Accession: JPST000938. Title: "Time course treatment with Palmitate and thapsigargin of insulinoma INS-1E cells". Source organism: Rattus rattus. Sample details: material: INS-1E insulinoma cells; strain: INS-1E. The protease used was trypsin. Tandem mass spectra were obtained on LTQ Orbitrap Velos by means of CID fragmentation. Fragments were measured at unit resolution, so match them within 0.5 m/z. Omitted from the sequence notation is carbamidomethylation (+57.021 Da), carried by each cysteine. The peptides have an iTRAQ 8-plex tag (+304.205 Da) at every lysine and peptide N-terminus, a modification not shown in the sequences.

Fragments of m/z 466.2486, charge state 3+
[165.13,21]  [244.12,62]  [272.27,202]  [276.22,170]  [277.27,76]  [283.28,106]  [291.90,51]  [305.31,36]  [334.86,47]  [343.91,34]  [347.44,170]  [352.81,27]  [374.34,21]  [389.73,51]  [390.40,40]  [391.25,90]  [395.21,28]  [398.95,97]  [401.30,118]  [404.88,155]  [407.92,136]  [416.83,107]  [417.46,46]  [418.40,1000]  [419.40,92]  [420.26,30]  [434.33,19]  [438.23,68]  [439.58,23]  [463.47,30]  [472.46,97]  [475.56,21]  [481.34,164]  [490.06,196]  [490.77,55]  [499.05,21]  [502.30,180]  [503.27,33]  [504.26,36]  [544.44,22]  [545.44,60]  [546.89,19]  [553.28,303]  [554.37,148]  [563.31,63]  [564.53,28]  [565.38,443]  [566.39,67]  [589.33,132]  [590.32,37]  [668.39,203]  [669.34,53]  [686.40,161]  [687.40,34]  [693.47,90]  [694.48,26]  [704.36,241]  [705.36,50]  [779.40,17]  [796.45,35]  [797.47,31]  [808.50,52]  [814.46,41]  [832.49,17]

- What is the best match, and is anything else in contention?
  LFQDSTEPR (confidence 99%)

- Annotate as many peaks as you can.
  418.40 = b1, 565.38 = b2, 704.36 = y6, 272.27 = y2, 490.06 = b6-H2O²⁺ or y8²⁺, 502.30 = y4, 347.44 = b3²⁺, 481.34 = y8-H2O²⁺, 404.88 = b4²⁺, 407.92 = y7-H2O²⁺, 589.33 = y5, 401.30 = y3, 416.83 = y7²⁺, 283.28 = b2²⁺, 419.40 = b1+i, 693.47 = b3, 566.39 = b2+i, 563.31 = b7²⁺, 808.50 = b4, 705.36 = y6+i, 390.40 = a1, 590.32 = y5+i, 503.27 = y4+i, 352.81 = y6²⁺, 694.48 = b3+i, 832.49 = y7

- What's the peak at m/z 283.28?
  m/z 283.28 is identified as b2²⁺, representing the first 2 residues (LF), charge 2+.